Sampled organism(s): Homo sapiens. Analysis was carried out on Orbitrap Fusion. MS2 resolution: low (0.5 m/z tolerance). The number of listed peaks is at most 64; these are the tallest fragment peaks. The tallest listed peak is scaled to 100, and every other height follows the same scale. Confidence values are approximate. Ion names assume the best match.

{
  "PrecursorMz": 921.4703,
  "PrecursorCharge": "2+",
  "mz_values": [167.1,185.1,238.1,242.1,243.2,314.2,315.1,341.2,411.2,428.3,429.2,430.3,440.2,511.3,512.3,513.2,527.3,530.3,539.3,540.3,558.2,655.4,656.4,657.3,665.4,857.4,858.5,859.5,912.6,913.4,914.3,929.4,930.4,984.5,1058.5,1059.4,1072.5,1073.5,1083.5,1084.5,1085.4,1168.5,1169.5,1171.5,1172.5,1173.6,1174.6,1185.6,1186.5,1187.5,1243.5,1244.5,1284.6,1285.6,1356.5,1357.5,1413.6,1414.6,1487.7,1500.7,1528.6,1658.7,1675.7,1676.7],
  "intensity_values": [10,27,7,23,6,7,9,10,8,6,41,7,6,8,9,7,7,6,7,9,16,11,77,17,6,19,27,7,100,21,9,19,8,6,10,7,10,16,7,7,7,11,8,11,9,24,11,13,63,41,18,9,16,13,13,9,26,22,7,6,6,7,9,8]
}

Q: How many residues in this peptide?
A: The peptide is 16 residues long.

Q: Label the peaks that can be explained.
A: [(185.1, "y1 +R[Label:13C(6)15N(4)]"), (656.4, "y6"), (858.5, "y8 +SD"), (929.4, "y9 +A"), (1058.5, "y10 +E"), (1171.5, "y11 +L"), (1284.6, "y12 +I"), (1413.6, "y13 +E"), (1528.6, "y14 +D"), (1675.7, "y15 +F"), (314.2, "b2 +R[Label:13C(6)15N(4)]F"), (429.2, "b3 +D"), (558.2, "b4 +E"), (913.4, "b7 +ILE"), (984.5, "b8 +A"), (1186.5, "b10 +SD"), (1243.5, "b11 +G"), (1356.5, "b12 +I"), (1487.7, "b13 +M"), (167.1, "y1-18"), (238.1, "y2-18"), (1658.7, "y15-17"), (411.2, "b3-18"), (540.3, "b4-18"), (1168.5, "b10-18"), (530.3, "a4"), (912.6, "p-18^2+"), (430.3, "b3 13C"), (657.3, "y6 13C"), (859.5, "y8 13C"), (914.3, "b7 13C"), (930.4, "y9 13C"), (1059.4, "y10 13C"), (1172.5, "y11 13C"), (1187.5, "b10 13C"), (1244.5, "b11 13C"), (1285.6, "y12 13C"), (1357.5, "b12 13C"), (1414.6, "y13 13C"), (1676.7, "y15 13C")]

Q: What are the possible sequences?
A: {"R[Label:13C(6)15N(4)]FDEILEASDGIMVAR[Label:13C(6)15N(4)]": "99%"}

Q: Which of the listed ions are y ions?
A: y1, y6, y8, y9, y10, y11, y12, y13, y14 and y15.

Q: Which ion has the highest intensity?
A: It is p-18^2+ at m/z 912.6: the whole peptide after loss of water.

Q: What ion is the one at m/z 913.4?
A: m/z 913.4 is assigned as b7, that is, the first 7 residues (RFDEILE), charge 1+.

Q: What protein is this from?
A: Pyruvate kinase PKM (PKM, P14618), residues 279 to 294.